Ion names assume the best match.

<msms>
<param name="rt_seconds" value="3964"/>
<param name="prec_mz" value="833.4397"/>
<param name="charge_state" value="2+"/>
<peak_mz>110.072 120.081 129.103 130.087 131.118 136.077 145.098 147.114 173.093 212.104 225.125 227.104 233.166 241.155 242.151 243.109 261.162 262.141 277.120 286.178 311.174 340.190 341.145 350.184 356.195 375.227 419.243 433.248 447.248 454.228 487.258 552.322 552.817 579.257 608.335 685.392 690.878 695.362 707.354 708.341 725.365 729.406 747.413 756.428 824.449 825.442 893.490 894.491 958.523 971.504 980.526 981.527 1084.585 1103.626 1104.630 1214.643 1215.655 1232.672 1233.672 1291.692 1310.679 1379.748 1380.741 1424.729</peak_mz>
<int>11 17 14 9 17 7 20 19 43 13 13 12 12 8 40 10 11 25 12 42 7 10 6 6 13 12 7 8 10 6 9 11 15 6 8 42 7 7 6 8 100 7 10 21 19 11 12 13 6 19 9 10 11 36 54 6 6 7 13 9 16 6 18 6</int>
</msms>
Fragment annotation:
y6 725.365
b2 242.151
y8 971.504
y1 147.114
Imm-F 120.081
y11 1310.679
y1-H2O 129.103
b2-NH3 225.125
b3 356.195
y9 1084.585
internal-PEI 340.190
internal-PEIF 487.258
y1-NH3 130.087
y6-NH3 708.341
Imm-Y 136.077
internal-NPE 341.145
internal-NPEI 454.228
y12 1424.729
internal-PGFNY 579.257
Rank 1: IQNPEIFVPGFNYK
Conf.: 0.90
Competing matches: none found
Formula: C80H116N18O21 | Theoretical neutral mass: 1664.8562 Da | Precursor error: +5.2 ppm | Matched intensity: 33% | Bond coverage: 6 of 13 | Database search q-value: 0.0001 | From protein: Ubiquinone biosynthesis O-methyltransferase, mitochondrial (COQ3, P27680) | Precursor neutral mass: 1664.865 Da | Order taken from the database: I1-Q2, P4-E5, F7-V8, P9-Y13

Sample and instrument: The sample was sourced from Saccharomyces cerevisiae. Recorded for this sample: material: mitochondria; genotype: fmp40 deletion; method: Orbitrap Exploris 480, DDA positive mode. Proteins were proteolysed with trypsin. How were the ions fragmented? By HCD.